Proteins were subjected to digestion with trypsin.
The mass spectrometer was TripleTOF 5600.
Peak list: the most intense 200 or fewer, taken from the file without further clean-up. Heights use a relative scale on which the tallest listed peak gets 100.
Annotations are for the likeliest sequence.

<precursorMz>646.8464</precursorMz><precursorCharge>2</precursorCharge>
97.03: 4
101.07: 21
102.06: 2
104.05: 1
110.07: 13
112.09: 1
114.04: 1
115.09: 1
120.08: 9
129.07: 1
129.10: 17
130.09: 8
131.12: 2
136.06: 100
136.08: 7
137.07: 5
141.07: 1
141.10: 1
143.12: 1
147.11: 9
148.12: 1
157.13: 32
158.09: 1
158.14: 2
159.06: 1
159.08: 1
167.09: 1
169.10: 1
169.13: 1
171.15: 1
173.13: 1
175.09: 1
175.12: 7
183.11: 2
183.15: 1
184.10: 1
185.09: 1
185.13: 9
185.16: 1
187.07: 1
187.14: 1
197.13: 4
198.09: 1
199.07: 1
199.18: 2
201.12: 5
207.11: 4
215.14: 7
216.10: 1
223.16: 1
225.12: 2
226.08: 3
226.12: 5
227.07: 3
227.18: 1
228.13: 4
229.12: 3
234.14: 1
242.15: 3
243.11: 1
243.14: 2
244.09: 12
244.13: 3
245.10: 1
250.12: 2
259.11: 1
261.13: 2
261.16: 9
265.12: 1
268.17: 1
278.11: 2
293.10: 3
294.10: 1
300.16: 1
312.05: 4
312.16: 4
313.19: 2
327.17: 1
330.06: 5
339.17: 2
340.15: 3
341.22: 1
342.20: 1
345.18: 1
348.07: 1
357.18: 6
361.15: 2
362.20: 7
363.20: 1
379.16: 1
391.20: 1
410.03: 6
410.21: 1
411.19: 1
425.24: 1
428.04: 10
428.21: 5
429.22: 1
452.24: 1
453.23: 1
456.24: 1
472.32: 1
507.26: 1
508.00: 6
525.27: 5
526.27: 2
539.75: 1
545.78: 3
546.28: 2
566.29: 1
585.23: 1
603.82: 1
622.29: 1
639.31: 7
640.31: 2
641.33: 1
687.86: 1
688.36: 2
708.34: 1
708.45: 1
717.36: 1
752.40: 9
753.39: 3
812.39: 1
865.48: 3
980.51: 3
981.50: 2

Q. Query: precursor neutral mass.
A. It is 1291.678 Da, since (m/z − 1.00728) × 2 gives that value.

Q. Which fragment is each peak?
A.
101.07 → imm Q
129.10 → y1-H2O
130.09 → y1-NH3
136.08 → imm Y
147.11 → y1
148.12 → y1+i
157.13 → a2
158.14 → a2+i
185.13 → b2
244.13 → y2-NH3
261.16 → y2
313.19 → b3
341.22 → internal-ILN
342.20 → internal-DIL
345.18 → y3-NH3
357.18 → internal-LQD
361.15 → internal-NYT-H2O
362.20 → y3
379.16 → internal-NYT
391.20 → internal-LNY
411.19 → b4-NH3
428.21 → b4
429.22 → b4+i
456.24 → internal-DILN
507.26 → y4-H2O
525.27 → y4
526.27 → y4+i
545.78 → y9-H2O(2+)
546.28 → y9-H2O(2+)+i
622.29 → y5-NH3
639.31 → y5
640.31 → y5+i
752.40 → y6
865.48 → y7
980.51 → y8

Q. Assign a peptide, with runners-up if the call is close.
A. ALQDILNYTNK, probability 0.99

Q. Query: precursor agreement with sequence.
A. Using the theoretical m/z of 646.8459, one obtains an error of +0.8 ppm.

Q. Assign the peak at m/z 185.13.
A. m/z 185.13: b2, the first 2 residues (AL), charge 1+.

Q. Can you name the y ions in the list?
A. y1, y2, y3, y4, y5, y6, y7 and y8.

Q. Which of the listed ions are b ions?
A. b2, b3 and b4.